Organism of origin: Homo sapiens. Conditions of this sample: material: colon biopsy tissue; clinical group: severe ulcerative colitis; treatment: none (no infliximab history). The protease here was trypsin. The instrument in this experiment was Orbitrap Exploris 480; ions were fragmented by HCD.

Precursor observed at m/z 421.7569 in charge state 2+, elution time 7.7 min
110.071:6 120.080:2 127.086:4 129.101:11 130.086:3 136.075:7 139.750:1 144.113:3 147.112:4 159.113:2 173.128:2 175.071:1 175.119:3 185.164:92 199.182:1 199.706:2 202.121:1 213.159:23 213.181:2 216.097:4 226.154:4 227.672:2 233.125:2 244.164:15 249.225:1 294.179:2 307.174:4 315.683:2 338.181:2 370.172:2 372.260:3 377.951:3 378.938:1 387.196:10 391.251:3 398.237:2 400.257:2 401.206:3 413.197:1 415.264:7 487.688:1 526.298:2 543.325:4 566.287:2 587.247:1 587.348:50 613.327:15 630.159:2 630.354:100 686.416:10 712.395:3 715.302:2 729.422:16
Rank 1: LVSQK(carb)PK, 90%
PTMs: carbamylation on K5
Mass error: -3.4 ppm
Bonds covered: 6 of 6
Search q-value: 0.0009
Protein: Glucosidase 2 subunit beta (PRKCSH, P14314)
Species: Homo sapiens
Neutral mass: 841.499 Da
Order not fixed by the main ion series: none
Assignments: 147.112 (y1); 244.164 (y2); 415.264 (y3); 543.325 (y4); 630.354 (y5); 315.683 (y5^2+); 729.422 (y6); 213.159 (b2); 129.101 (y1-H2O); 130.086 (y1-NH3); 226.154 (y2-H2O); 398.237 (y3-NH3); 526.298 (y4-NH3); 613.327 (y5-NH3); 712.395 (y6-NH3); 185.164 (a2); 216.097 (internal-SQ); 387.196 (internal-SQK(carb))